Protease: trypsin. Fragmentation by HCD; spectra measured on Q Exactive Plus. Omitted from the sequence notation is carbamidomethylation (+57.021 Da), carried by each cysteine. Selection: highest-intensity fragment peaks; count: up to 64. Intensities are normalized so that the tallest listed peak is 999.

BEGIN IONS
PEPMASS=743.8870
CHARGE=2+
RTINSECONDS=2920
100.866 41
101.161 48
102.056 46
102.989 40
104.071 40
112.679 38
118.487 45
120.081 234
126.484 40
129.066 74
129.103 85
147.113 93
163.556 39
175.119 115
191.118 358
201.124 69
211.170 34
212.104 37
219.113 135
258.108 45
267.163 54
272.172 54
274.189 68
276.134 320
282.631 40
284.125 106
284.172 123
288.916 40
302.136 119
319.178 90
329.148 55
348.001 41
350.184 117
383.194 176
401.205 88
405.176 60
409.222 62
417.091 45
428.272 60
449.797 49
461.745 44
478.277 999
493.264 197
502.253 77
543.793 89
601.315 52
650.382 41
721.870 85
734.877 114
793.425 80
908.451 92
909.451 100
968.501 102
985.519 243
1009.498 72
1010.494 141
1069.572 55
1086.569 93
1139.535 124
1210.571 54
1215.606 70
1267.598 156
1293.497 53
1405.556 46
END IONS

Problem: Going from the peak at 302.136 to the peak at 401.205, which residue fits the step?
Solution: The peaks are 99.069 apart, matching valine (V) with residue mass 99.068.

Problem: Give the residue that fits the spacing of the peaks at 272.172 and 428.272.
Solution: Observed 156.100, residue mass 156.101, matched to arginine (R).

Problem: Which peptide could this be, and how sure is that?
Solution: [+42.0106]-SATVTPAPYERPR 99%

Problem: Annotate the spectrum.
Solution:
175.119  y1
272.172  y2
428.272  y3
409.222  y6^2
985.519  y8
493.264  y8^2
1086.569  y9
543.793  y9^2
302.136  b3
401.205  b4
502.253  b5
1215.606  b11
968.501  y8-NH3
284.125  b3-H2O
383.194  b4-H2O
102.056  a1
734.877  parent-H2O^2
Probably mixed in: AFGAETDSLDPPHK, 2+, precursor 742.86. Ions: y1 147.113, b2 219.113, b3 276.134, y2 284.172, y4 478.277, y7 793.425, y8 908.451, y9 1009.498